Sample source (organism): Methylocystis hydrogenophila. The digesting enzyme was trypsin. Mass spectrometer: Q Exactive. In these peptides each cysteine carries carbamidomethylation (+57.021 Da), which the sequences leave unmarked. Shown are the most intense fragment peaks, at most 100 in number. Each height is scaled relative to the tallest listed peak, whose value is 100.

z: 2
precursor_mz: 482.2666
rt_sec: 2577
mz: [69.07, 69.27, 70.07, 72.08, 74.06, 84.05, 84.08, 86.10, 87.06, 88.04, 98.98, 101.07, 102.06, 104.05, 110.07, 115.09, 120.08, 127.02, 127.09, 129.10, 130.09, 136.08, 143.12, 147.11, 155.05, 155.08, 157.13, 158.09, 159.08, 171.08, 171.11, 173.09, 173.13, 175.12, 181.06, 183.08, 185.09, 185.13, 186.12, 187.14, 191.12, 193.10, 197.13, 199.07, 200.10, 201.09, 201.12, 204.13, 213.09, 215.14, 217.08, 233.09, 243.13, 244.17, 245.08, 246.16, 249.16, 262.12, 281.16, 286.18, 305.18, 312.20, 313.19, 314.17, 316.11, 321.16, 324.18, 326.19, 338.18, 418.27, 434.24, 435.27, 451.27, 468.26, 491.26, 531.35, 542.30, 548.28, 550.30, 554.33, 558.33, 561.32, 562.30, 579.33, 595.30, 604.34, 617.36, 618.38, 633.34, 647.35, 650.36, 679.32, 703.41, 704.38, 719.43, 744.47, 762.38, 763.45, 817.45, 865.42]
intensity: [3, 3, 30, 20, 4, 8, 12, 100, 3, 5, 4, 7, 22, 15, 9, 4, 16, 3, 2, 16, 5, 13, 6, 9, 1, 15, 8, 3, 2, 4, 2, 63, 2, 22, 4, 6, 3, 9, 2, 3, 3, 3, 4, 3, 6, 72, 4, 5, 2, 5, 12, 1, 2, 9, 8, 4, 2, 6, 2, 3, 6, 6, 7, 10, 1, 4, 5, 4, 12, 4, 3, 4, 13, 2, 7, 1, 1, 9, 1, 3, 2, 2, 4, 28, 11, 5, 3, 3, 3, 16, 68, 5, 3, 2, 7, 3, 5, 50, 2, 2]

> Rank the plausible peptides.
ALEAYQLR, 0.95

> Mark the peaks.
{"immonium E-H2O": 84.05, "immonium L/I": 86.10, "immonium Q": 101.07, "immonium E": 102.06, "immonium Y": 136.08, "a2": 157.13, "y1-NH3": 158.09, "y1": 175.12, "b2": 185.13, "a3": 286.18, "b3": 314.17, "b5": 548.28, "y4-NH3": 562.30, "y4": 579.33, "y5-NH3": 633.34, "y5": 650.36, "y6-NH3": 762.38}

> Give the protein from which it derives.
Sigma-54-dependent Fis family transcriptional regulator (ntrX, A0A9W6GUK8, Methylocystis echinoides), residues 119 to 126 (other genes whose proteins hold it: 2).

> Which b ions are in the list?
b2, b3 and b5.

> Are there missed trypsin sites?
Missed cleavages: none.

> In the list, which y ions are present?
y1, y4 and y5.